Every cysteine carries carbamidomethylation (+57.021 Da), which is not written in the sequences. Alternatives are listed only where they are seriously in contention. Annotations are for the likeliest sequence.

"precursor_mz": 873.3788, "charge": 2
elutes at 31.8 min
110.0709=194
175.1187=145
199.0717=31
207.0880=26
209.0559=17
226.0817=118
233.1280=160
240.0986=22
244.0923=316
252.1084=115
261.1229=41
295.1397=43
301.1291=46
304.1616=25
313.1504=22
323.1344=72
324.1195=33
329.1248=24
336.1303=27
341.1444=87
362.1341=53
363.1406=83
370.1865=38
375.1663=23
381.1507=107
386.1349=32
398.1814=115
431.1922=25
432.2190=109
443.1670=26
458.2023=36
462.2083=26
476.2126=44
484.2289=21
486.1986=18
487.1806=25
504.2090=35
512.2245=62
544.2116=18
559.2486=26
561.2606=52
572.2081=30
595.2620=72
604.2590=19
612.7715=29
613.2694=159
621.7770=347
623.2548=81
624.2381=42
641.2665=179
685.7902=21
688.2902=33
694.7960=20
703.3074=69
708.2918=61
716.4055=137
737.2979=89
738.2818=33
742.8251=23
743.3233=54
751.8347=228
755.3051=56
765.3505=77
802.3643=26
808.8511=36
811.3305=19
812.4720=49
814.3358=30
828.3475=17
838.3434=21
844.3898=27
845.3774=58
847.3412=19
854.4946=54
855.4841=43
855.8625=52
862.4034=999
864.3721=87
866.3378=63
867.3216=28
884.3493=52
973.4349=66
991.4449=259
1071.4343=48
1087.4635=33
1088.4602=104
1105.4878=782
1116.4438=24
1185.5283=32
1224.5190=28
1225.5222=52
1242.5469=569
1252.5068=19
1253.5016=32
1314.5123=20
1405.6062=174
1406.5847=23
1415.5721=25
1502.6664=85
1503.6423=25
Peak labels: 110.0709: imm. H, 175.1187: y1+, 226.0817: b2-H2O+, 233.1280: int(PY-CO), 244.0923: b2+, 252.1084: int(HN), 261.1229: int(PY), 301.1291: int(YH), 304.1616: y2+, 313.1504: a3+, 323.1344: b3-H2O+, 324.1195: b3-NH3+, 341.1444: b3+, 363.1406: int(HNE-H2O), 375.1663: int(NPY), 381.1507: int(HNE), 398.1814: int(PYH), 431.1922: int(EPGF), 432.2190: y3+, 476.2126: a4+, 486.1986: b4-H2O+, 487.1806: b4-NH3+, 504.2090: b4+, 512.2245: int(NPYH), 544.2116: int(YHNE), 559.2486: int(PGFEQ), 561.2606: y4+, 612.7715: y10-H2O++, 613.2694: y10-NH3++, 621.7770: y10++, 623.2548: b5-H2O+, 624.2381: b5-NH3+, 641.2665: b5+, 688.2902: int(PGFEQE), 694.7960: y11-NH3++, 703.3074: y11++, 737.2979: b6-H2O+, 738.2818: b6-NH3+, 742.8251: y12-H2O++, 743.3233: y12-NH3++, 751.8347: y12++, 755.3051: b6+, 765.3505: y6+, 808.8511: y13++, 844.3898: y7-H2O+, 845.3774: y7-NH3+, 862.4034: y7+, 864.3721: precursor-H2O++, 866.3378: b7-H2O+, 867.3216: b7-NH3+, 884.3493: b7+, 973.4349: y8-H2O+, 991.4449: y8+, 1088.4602: y9-NH3+, 1105.4878: y9+, 1225.5222: y10-NH3+, 1242.5469: y10+, 1405.6062: y11+, 1502.6664: y12+
Candidate sequences:
1) ENPYHNEPGFEQER | secure, 99%
Precursor mass error: -0.6 ppm; Matched intensity: 83%; Cleavages seen: 12 of 13; Protein match: Ubiquitin-conjugating enzyme E2 Z (UBE2Z, Q9H832); Protein positions: 219-232; Residues whose order the peaks leave open: G9-F10

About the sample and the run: The sample analysed here came from Homo sapiens. The sample: clinical group: histologically normal; time: adult; material: B cells; extract: basic reversed-phase peptide fractionation; method: basic reversed-phase fractionation, LTQ Orbitrap Elite; fraction: 13. Ions fragmented via HCD.